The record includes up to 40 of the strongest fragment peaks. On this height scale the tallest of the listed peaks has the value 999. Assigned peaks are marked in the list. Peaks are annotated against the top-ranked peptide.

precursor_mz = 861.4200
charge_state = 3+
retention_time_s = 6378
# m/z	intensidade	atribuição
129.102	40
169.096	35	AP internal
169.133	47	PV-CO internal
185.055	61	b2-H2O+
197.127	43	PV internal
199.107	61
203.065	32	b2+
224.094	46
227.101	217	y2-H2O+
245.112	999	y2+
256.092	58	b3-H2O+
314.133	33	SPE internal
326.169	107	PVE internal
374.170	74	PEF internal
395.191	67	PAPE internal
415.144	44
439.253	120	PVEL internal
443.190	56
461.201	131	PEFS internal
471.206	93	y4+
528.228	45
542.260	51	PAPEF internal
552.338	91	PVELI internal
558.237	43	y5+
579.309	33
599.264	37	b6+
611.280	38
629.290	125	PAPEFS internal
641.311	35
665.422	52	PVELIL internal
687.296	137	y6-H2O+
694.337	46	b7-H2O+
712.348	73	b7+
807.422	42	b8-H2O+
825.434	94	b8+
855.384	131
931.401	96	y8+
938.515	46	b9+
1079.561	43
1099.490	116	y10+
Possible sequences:
1. DSAPVELILSDETLPAPEFSPEPE (prob. 0.90)
Mass error: +2.3 ppm; Share of listed intensity explained: 85%; Backbone bonds with an ion: 10 of 23; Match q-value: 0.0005; Protein match: Alpha-1B-glycoprotein (A1BG, P04217); Species: Homo sapiens; Neutral mass: 2581.238 Da; Order not shown by the fragments: D1-S2, A3-E6, S10-L14, P15-A16, P17-F19, P21-E22, P23-E24

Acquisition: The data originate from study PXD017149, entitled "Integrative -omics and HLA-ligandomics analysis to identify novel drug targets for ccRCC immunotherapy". This one is from Homo sapiens. Sample details: material: tumor tissue; clinical group: clear cell renal cell carcinoma; extract: HLA class II peptides (Tü39 and L243 immunoprecipitation). The peptides were not produced by a protease digestion step. MS/MS on LTQ Orbitrap, fragmentation by HCD.